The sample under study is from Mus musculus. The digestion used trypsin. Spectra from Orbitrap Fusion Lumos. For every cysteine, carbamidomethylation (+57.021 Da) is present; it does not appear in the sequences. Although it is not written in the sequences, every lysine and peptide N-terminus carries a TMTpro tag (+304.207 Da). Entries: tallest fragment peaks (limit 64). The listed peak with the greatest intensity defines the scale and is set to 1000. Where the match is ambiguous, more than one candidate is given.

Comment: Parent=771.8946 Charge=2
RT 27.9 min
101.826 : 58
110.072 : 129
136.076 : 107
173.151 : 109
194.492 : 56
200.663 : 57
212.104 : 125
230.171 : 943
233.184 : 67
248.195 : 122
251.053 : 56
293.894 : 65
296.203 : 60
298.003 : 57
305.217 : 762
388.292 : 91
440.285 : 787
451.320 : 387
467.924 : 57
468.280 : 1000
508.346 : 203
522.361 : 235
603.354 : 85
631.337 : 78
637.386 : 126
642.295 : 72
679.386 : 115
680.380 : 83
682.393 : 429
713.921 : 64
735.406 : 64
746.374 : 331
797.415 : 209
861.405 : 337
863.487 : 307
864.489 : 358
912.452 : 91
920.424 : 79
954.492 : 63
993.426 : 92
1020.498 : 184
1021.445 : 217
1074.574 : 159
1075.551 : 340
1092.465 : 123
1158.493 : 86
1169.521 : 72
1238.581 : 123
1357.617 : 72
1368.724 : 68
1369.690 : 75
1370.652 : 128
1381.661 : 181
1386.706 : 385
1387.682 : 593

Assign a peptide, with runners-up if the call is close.
YYDDCAK, 99%

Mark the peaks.
y1 451.320 | y2 522.361 | y3 682.393 | y4 797.415 | y5 912.452 | b1 468.280 | b2 631.337 | b3 746.374 | b4 861.405 | b5 1021.445 | b6 1092.465 | a1 440.285 | a2 603.354 | imm(Y) 136.076 | cleaved tag 305.217

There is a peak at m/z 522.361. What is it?
m/z 522.361 is labelled y2, which refers to the last 2 residues (AK), charge 1+.